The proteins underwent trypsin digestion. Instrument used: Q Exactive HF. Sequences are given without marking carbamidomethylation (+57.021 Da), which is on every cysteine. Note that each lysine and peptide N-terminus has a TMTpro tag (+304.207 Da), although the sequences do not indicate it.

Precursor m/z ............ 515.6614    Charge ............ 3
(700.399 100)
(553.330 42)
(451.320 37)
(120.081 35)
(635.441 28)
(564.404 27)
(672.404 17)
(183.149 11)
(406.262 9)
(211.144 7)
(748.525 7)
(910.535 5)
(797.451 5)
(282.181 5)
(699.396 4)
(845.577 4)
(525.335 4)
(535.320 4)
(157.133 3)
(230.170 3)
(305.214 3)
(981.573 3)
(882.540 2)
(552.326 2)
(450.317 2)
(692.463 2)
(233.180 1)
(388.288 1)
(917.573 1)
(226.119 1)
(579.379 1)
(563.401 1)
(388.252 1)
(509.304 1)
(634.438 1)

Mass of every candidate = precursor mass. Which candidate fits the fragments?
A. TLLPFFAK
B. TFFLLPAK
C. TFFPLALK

Final answer: C, TFFPLALK. The matched b and y ions number 2 for A, 5 for B and 11 for C.

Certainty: 99%
Peaks accounted for:
451.320  y1
564.404  y2
635.441  y3
748.525  y4
845.577  y5
406.262  b1
553.330  b2
700.399  b3
797.451  b4
910.535  b5
981.573  b6
535.320  b2-H2O
525.335  a2
672.404  a3
882.540  a5
183.149  internal-PL-CO
211.144  internal-PL
282.181  internal-PLA
120.081  immonium F
305.214  whole tag